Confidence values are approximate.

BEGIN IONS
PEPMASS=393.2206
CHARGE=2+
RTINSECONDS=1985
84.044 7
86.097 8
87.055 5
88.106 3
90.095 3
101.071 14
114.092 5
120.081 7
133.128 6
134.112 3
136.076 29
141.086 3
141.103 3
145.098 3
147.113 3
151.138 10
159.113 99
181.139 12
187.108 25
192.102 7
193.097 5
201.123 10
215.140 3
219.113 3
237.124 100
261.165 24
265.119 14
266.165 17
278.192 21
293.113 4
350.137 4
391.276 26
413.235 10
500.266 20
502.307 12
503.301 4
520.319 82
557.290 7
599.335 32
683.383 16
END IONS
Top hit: SVVSFDK[+4.0251] (99%)
Modifications: a SILAC label on K7
Theoretical neutral mass: 784.4269 Da
Precursor mass error: -0.3 ppm
Share of listed intensity explained: 35%
Protein: Scaffold attachment factor B1 (SAFB, Q15424)
Protein's organism: Homo sapiens
Neutral mass: 784.427 Da
Order not fixed by the main ion series: S1-V2
Labelled peaks: immonium F at 120.081; y1-H2O at 133.128; y1-NH3 at 134.112; y1 at 151.138; a2 at 159.113; b2 at 187.108; y2 at 266.165; internal SFD at 350.137; y3 at 413.235; y4 at 500.266; y5 at 599.335

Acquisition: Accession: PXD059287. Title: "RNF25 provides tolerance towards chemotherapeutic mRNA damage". Source species: Homo sapiens. Sample details: strain: HAP1; material: cells; dose: 5 µM; time: 4 hours; extract: diGly (ubiquitin remnant) peptide enrichment. Enzymatic digestion was performed using trypsin. Measured on Q Exactive Plus (HCD).